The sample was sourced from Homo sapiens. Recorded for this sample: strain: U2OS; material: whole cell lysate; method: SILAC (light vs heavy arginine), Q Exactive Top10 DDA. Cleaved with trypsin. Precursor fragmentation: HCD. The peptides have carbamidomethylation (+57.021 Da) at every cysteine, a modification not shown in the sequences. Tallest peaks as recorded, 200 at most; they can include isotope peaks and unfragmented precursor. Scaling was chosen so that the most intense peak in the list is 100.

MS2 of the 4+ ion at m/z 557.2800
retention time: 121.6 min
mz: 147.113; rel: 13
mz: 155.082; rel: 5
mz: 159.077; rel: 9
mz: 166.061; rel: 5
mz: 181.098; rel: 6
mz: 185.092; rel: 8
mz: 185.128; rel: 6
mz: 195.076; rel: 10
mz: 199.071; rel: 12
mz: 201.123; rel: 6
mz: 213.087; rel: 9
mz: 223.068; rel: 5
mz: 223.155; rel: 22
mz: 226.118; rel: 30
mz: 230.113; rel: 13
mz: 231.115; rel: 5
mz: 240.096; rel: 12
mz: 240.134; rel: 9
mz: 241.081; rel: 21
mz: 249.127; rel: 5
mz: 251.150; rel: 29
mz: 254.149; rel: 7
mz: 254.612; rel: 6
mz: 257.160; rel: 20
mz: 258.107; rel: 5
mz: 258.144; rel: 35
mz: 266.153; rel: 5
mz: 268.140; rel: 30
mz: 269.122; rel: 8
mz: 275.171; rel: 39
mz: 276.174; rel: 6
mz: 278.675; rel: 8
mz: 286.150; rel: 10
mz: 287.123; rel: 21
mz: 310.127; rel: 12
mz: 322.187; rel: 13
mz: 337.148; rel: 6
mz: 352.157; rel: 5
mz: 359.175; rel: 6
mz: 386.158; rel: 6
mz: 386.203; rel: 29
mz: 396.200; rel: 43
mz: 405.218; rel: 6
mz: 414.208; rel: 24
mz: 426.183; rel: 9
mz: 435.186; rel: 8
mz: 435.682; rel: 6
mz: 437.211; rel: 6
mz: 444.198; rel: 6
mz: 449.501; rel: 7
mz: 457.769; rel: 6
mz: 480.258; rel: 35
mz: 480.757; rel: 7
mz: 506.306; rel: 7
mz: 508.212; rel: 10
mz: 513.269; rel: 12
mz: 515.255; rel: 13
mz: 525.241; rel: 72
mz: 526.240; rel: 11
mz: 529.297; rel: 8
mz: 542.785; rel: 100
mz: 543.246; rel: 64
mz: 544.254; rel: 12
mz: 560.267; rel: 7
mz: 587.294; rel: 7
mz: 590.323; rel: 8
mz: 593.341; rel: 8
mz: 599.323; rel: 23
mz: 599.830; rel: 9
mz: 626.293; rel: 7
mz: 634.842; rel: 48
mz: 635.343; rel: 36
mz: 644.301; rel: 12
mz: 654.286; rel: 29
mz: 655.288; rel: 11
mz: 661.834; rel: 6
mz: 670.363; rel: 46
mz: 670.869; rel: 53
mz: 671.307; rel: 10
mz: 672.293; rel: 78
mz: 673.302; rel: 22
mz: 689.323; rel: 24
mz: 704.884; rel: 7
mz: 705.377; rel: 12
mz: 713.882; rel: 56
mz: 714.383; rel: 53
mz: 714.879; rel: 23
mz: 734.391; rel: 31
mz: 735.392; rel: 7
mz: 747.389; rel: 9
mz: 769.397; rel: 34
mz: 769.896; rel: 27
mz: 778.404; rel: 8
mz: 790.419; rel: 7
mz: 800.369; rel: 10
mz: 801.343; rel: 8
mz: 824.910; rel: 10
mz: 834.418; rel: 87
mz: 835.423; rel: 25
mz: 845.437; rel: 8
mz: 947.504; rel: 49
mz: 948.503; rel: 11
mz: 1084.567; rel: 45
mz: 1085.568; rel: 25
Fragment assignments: 147.113 [y1]; 275.171 [y2]; 747.389 [y6]; 834.418 [y7]; 947.504 [y8]; 1084.567 [y9]; 542.785 [y9^2]; 599.323 [y10^2]; 634.842 [y11^2]; 670.363 [y12^2]; 713.882 [y13^2]; 286.150 [b2]; 414.208 [b3]; 543.246 [b4]; 672.293 [b5]; 444.198 [b7^2]; 257.160 [y2-H2O]; 258.144 [y2-NH3]; 386.203 [y3-H2O]; 590.323 [y10-H2O^2]; 704.884 [y13-H2O^2]; 705.377 [y13-NH3^2]; 769.397 [y14-NH3^2]; 268.140 [b2-H2O]; 269.122 [b2-NH3]; 396.200 [b3-H2O]; 525.241 [b4-H2O]; 654.286 [b5-H2O]; 435.186 [b7-H2O^2]; 515.255 [a4]; 644.301 [a5]; 159.077 [internal SA]; 185.128 [internal AI]; 201.123 [internal IS]; 223.155 [internal IH-CO]; 230.113 [internal SAA]; 240.096 [internal QE-H2O]; 251.150 [internal IH]; 258.107 [internal QE]; 322.187 [internal AIH]; 231.115 [internal SAA 13C]; 276.174 [y2 13C]; 526.240 [b4-H2O 13C]; 544.254 [b4 13C]; 599.830 [y10^2 13C]; 635.343 [y11^2 13C]; 655.288 [b5-H2O 13C]; 670.869 [y12^2 13C]; 673.302 [b5 13C]; 714.383 [y13^2 13C]; 714.879 [y13^2 13C2]; 769.896 [y14-NH3^2 13C]; 835.423 [y7 13C]; 948.503 [y8 13C]; 1085.568 [y9 13C]
Peptide: ERQEEQSAAIHISETLEQK
Conf.: 99%
Mods: none; Formula: C92H152N28O36; Calculated monoisotopic mass: 2225.0924 Da; Precursor error: -0.7 ppm; Matched intensity: 76%; Measured neutral mass: 2225.091 Da; Residues the ladder does not order: E1-R2, E14-E17